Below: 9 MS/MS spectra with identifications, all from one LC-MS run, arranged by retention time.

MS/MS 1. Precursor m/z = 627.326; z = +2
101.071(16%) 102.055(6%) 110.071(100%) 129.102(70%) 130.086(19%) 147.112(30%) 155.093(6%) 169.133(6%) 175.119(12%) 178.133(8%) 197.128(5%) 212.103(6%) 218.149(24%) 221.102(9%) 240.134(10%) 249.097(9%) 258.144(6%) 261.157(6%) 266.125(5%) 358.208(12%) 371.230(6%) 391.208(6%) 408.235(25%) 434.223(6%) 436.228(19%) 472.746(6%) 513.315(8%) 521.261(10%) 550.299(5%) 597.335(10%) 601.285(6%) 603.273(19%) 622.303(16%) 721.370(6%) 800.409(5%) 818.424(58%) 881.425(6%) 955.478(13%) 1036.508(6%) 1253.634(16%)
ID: LGQHPVTSSEAK (confidence 0.99)
Formula: C53H88N16O19
Peak identities: 101.071 (imm Q) | 102.055 (imm E) | 110.071 (imm H) | 129.102 (y1-H2O+) | 130.086 (y1-NH3+) | 147.112 (y1+) | 169.133 (internal PV-CO) | 197.128 (internal PV) | 218.149 (y2+) | 266.125 (internal QH) | 408.235 (a4+) | 434.223 (y4+) | 436.228 (b4+) | 521.261 (y5+) | 601.285 (internal PVTSSE) | 622.303 (y6+) | 721.370 (y7+) | 800.409 (y8-H2O+) | 818.424 (y8+) | 955.478 (y9+) | 1036.508 (b10+)

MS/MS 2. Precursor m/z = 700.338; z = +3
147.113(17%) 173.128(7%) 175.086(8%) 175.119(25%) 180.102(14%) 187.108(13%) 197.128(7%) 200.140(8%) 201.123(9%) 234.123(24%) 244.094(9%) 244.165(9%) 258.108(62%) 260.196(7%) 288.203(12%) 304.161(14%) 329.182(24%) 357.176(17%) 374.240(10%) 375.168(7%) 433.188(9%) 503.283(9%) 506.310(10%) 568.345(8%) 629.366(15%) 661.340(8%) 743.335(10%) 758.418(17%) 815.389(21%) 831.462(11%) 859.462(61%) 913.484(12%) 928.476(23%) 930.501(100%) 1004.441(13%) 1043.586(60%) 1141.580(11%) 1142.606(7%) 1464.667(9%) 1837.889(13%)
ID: NFDENRVEYTGGTLENLK (confidence 0.90)
Formula: C90H139N25O33
Peak identities: 147.113 (y1+) | 234.123 (a2+) | 260.196 (y2+) | 374.240 (y3+) | 503.283 (y4+) | 831.462 (y8+) | 1004.441 (b8+) | 1837.889 (y16+)
Probably co-isolated: AADVLATENINIR [z=2] - 175.119 (y1+) | 258.108 (b3+) | 288.203 (y2+) | 357.176 (b4+) | 758.418 (y6+) | 859.462 (y7+) | 930.501 (y8+) | 1043.586 (y9+)

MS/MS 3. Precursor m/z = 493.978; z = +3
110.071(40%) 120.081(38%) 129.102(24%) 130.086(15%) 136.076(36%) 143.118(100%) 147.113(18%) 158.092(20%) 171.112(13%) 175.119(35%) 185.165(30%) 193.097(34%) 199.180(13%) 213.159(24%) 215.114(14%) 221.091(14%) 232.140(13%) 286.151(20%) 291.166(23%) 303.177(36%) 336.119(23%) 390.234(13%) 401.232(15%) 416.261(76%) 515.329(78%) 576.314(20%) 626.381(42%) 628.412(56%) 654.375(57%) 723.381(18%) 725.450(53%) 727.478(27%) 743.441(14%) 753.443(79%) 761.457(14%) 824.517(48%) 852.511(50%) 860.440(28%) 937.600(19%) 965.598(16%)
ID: LMRPGVVVLVLAGR (confidence 0.99)
Formula: C67H122N20O15S
Peak identities: 158.092 (y1-NH3+) | 175.119 (y1+) | 185.165 (internal VL-CO) | 213.159 (internal VL) | 215.114 (y2-NH3+) | 232.140 (y2+) | 286.151 (y3-NH3+) | 303.177 (y3+) | 401.232 (b3+) | 416.261 (y4+) | 515.329 (y5+) | 626.381 (a6+) | 628.412 (y6+) | 654.375 (b6+) | 725.450 (a7+) | 727.478 (y7+) | 753.443 (b7+) | 824.517 (a8+) | 852.511 (b8+) | 937.600 (a9+) | 965.598 (b9+)
Probably co-isolated: GLGYDIHFWVGSK [z=3] - 147.113 (y1+) | 171.112 (b2+) | 291.166 (y3+) | 390.234 (y4+) | 576.314 (y5+) | 723.381 (y6+) | 860.440 (y7+)

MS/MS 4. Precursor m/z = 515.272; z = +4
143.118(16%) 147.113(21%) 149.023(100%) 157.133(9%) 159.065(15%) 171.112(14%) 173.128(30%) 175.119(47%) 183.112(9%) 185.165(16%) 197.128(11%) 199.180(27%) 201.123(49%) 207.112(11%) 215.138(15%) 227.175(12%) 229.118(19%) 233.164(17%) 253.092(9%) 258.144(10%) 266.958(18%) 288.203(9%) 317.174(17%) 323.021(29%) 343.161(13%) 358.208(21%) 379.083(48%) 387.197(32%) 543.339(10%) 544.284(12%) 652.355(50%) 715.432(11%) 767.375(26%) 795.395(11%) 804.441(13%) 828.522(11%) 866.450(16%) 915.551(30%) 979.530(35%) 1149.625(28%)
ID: IDSFVM(ox)SLGILVDHKPDR (confidence 0.90)
Formula: C91H148N24O28S
Peak identities: 175.119 (y1+) | 201.123 (a2+) | 229.118 (b2+) | 258.144 (internal SLG) | 387.197 (y3+) | 544.284 (b5-H2O+) | 652.355 (y5+) | 767.375 (y6+) | 866.450 (y7+) | 979.530 (y8+) | 1149.625 (y10+)

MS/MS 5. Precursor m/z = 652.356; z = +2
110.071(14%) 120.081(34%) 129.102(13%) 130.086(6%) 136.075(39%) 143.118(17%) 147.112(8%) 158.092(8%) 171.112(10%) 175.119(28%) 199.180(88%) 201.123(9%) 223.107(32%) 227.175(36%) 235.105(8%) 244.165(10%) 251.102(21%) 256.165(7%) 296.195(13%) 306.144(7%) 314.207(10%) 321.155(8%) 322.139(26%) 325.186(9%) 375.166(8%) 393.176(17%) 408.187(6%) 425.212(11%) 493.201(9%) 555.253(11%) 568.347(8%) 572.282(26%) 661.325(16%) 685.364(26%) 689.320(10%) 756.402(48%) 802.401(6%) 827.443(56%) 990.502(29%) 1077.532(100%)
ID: LLSYAAIFSYR (confidence 0.99)
Formula: C63H94N14O16
Peak identities: 120.081 (imm F) | 136.075 (imm Y) | 158.092 (y1-NH3+) | 175.119 (y1+) | 199.180 (a2+) | 201.123 (internal LS) | 223.107 (internal SY-CO) | 227.175 (b2+) | 235.105 (internal YA) | 251.102 (internal SY) | 256.165 (internal AAI) | 296.195 (b3-H2O+) | 306.144 (internal YAA) | 314.207 (b3+) | 321.155 (y2-NH3+) | 322.139 (internal SYA) | 393.176 (internal SYAA) | 408.187 (y3-NH3+) | 425.212 (y3+) | 555.253 (y4-NH3+) | 572.282 (y4+) | 685.364 (y5+) | 756.402 (y6+) | 827.443 (y7+) | 990.502 (y8+) | 1077.532 (y9+)

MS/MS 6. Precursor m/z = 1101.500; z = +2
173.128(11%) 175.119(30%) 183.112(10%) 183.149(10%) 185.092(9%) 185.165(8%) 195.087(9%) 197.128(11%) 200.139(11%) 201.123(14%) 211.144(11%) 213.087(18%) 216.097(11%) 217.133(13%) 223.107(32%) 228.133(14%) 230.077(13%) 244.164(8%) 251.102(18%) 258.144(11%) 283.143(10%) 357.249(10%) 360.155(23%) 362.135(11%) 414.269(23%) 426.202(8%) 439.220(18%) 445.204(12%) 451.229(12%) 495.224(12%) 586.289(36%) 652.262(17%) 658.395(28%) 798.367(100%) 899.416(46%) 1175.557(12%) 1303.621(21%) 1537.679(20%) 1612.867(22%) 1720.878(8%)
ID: SYSTNITMEYLTPDFYEK (confidence 0.90)
Formula: C100H144N20O34S
Peak identities: 223.107 (a2+) | 251.102 (b2+) | 258.144 (y2-H2O+) | 360.155 (internal PDF) | 439.220 (y3+) | 586.289 (y4+) | 652.262 (internal PDFYE) | 798.367 (y6+) | 899.416 (y7+) | 1175.557 (y9+)

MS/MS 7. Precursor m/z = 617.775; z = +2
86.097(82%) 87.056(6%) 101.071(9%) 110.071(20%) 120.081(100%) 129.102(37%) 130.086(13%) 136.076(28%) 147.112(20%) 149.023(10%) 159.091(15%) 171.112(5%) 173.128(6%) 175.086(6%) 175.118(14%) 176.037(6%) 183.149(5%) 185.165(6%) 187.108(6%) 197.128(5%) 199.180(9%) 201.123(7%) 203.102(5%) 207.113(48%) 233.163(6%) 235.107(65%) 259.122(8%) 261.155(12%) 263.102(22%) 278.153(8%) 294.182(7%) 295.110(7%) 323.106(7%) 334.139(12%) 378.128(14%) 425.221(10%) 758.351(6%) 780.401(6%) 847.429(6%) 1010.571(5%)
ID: DFDVAFDFMK (confidence 0.99)
Formula: C58H79N11O17S
Peak identities: 120.081 (imm F) | 129.102 (y1-H2O+) | 130.086 (y1-NH3+) | 147.112 (y1+) | 235.107 (a2+) | 263.102 (b2+) | 278.153 (y2+) | 334.139 (internal AFD) | 378.128 (b3+) | 425.221 (y3+) | 758.351 (y6+)

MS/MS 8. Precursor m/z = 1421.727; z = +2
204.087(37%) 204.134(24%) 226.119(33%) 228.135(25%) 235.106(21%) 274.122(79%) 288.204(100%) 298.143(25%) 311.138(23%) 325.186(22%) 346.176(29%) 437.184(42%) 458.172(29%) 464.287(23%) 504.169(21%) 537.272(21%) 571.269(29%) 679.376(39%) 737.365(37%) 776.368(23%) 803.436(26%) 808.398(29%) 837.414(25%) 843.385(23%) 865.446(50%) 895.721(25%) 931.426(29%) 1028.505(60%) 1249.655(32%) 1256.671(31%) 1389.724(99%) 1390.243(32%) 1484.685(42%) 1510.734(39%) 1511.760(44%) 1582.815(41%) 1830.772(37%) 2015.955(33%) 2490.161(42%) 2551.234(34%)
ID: ATAVNNTEFSILAGPTNIYADNTFIGK (confidence 0.90)
Formula: C127H196N32O42
Peak identities: 204.134 (y2+) | 226.119 (b3-H2O+) | 325.186 (b4-H2O+) | 464.287 (y4+) | 679.376 (y6+) | 865.446 (y8+) | 931.426 (b9-NH3+) | 1028.505 (y9+)

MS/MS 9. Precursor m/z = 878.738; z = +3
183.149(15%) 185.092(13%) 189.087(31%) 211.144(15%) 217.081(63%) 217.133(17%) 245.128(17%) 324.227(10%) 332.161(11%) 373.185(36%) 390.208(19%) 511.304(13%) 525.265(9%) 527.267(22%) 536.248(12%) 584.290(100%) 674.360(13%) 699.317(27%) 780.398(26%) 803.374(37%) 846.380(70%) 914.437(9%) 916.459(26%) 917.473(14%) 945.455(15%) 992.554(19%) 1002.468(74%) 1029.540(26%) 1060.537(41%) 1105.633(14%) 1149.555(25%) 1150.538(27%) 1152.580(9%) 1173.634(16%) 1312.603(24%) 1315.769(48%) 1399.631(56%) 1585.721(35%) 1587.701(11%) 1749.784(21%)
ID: SELPSPFQYWSYFGVFDGHAGSR (confidence 0.99)
Formula: C124H164N30O35
Peak identities: 183.149 (internal LP-CO) | 185.092 (internal PS) | 189.087 (a2+) | 211.144 (internal LP) | 217.081 (b2+) | 245.128 (y2-NH3+) | 332.161 (internal SPF) | 373.185 (y4-NH3+) | 390.208 (y4+) | 527.267 (y5+) | 536.248 (internal PFQY) | 584.290 (y6+) | 699.317 (y7+) | 846.380 (y8+) | 945.455 (y9+) | 1002.468 (y10+) | 1149.555 (y11+) | 1312.603 (y12+) | 1399.631 (y13+) | 1585.721 (y14+)

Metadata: Taxonomy: Schistosoma mansoni. Recorded for this sample: material: male head; time: adult, 45 days after mouse infection; sex: male. Proteins were cut into peptides with trypsin.